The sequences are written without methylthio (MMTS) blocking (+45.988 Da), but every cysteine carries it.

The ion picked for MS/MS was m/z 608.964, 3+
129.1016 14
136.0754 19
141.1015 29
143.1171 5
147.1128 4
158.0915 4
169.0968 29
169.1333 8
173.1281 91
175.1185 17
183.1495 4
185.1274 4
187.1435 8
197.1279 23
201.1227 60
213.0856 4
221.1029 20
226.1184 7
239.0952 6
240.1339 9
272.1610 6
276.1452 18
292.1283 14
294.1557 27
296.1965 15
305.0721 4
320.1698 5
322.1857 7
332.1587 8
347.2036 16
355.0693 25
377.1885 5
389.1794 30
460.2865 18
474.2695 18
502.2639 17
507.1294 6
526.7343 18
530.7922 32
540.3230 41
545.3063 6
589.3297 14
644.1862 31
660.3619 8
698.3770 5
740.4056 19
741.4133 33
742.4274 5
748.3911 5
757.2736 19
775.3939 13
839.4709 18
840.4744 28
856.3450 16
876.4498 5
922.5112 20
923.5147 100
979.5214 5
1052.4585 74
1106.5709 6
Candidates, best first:
#1 SIAPAYGIPVVLHSDHC [0.99]
PTMs: only the fixed ones
Calculated monoisotopic mass: 1823.8699 Da
Backbone bonds with an ion: 8 of 16
Precursor neutral mass: 1823.870 Da
Specificity: one end was not made by the enzyme
Order not shown by the fragments: S1-I2, P4-I8, P9-V10, S14-D15, H16-C17
Fragment matches:
129.1016 14 unknown
136.0754 19 imm(Y)
141.1015 29 unknown
143.1171 5 unknown
147.1128 4 unknown
158.0915 4 unknown
169.0968 29 unknown
169.1333 8 unknown
173.1281 91 a2+
175.1185 17 unknown
183.1495 4 unknown
185.1274 4 unknown
187.1435 8 unknown
197.1279 23 unknown
201.1227 60 b2+
213.0856 4 unknown
221.1029 20 unknown
226.1184 7 unknown
239.0952 6 unknown
240.1339 9 APA internal
272.1610 6 b3+
276.1452 18 unknown
292.1283 14 AYG internal
294.1557 27 unknown
296.1965 15 PVV internal
305.0721 4 y2+
320.1698 5 unknown
322.1857 7 unknown
332.1587 8 PAY internal
347.2036 16 unknown
355.0693 25 unknown
377.1885 5 unknown
389.1794 30 PAYG internal
460.2865 18 unknown
474.2695 18 unknown
502.2639 17 PAYGI internal
507.1294 6 y4+
526.7343 18 y9++
530.7922 32 unknown
540.3230 41 unknown
545.3063 6 unknown
589.3297 14 unknown
644.1862 31 y5+
660.3619 8 unknown
698.3770 5 unknown
740.4056 19 unknown
741.4133 33 unknown
742.4274 5 unknown
748.3911 5 unknown
757.2736 19 y6+
775.3939 13 unknown
839.4709 18 unknown
840.4744 28 unknown
856.3450 16 y7+
876.4498 5 unknown
922.5112 20 unknown
923.5147 100 unknown
979.5214 5 unknown
1052.4585 74 y9+
1106.5709 6 unknown

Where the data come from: Taxon: Saccharomyces cerevisiae. Sample conditions: material: whole cell lysate, affinity pulldown eluate; medium: YPD; time: mid-exponential phase. The digest was prepared with trypsin. MS/MS acquired on Q Exactive.